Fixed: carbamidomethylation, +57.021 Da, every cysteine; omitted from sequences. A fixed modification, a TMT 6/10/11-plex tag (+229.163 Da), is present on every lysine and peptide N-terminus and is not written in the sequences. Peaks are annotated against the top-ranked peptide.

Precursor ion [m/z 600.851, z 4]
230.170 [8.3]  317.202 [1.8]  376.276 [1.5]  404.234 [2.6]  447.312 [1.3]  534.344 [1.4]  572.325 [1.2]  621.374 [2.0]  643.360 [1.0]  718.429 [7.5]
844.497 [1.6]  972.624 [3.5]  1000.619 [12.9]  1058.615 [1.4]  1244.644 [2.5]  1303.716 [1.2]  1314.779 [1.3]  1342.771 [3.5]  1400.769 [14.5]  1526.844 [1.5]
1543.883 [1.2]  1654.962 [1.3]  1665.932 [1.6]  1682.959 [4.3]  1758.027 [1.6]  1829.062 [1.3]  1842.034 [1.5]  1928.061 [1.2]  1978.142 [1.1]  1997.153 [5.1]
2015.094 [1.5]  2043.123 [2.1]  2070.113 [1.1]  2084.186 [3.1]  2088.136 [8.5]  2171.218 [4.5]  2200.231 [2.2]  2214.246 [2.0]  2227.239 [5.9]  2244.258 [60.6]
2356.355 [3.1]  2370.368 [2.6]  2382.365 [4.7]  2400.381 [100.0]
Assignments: y1 (376.276); y2 (447.312); y3 (534.344); y4 (621.374); y5 (718.429); y8 (1058.615); y11 (1303.716); y12 (1400.769); y13 (1758.027); y14 (1829.062); y16 (1997.153); y17 (2084.186); b1 (317.202); b2 (404.234); b4 (572.325); b5 (643.360); b6 (1000.619); b10 (1342.771); b12 (1526.844); b13 (1682.959); b13-NH3 (1665.932); a6 (972.624); a10 (1314.779); a13 (1654.962); prec (2400.381); tag ion (230.170)
Match: SSPAAKPGSTPSRPSSAK (almost certain, 99%)
Chemical formula: C95[13C]12H181N26[15N]3O32 | Share of listed intensity explained: 63% | Bond coverage: 13 of 17 | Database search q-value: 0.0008 | Taxon: Homo sapiens | Observed mass: 2399.375 Da | Residues the ladder does not order: P3-A4, G8-T10, P11-S12

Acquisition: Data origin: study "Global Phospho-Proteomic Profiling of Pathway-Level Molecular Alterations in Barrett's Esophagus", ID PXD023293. The material is from Homo sapiens. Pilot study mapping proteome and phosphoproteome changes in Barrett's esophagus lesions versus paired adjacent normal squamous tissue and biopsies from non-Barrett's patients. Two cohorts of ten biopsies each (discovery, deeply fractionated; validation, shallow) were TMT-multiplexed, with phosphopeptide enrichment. Sample details: material: esophageal biopsy; multiplexed: Barrett's esophagus, paired adjacent normal and non-Barrett's control biopsies. Digestion enzyme: trypsin. The spectra were recorded on Q Exactive HF-X. The peak lists were processed by MaxQuant, which moves fragments of known charge to their 1+ m/z.